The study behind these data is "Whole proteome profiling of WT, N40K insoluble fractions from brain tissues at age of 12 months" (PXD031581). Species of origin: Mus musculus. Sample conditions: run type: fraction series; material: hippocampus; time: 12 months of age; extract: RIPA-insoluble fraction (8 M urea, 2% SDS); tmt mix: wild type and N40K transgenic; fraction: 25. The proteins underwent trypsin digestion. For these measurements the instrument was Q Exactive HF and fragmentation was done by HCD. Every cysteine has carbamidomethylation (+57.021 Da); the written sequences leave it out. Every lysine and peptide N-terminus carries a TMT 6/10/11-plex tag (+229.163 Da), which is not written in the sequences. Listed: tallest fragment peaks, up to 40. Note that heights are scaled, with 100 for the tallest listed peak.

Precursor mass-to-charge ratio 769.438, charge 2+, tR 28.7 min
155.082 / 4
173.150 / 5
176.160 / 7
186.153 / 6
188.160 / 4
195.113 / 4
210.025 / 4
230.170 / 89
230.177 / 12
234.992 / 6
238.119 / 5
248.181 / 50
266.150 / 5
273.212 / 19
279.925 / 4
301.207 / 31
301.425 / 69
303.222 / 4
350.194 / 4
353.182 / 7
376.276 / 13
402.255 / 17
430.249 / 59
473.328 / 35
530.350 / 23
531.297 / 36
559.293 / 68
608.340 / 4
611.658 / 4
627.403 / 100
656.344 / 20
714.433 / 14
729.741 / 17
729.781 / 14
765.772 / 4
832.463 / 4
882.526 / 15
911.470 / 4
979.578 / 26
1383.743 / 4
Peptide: AEEPPASPGPK
Match probability: 99%
Chemical formula: C63[13C]8H114N14[15N]2O21; Theoretical neutral mass: 1536.8554 Da; Explained intensity: 72%; Bond coverage: 9 of 10; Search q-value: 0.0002; From protein: DDB1- and CUL4-associated factor 5 (Dcaf5, Q80T85); Residues: 793-803
What each peak is:
627.403,y4
230.170,whole tag
559.293,b3
430.249,b2
531.297,a3
473.328,y2
301.207,b1
979.578,y8
530.350,y3
656.344,b4
273.212,a1
402.255,a2
882.526,y7
714.433,y5
376.276,y1
353.182,internal PPAS
266.150,internal PPA
155.082,internal PG
911.470,b7
195.113,internal PP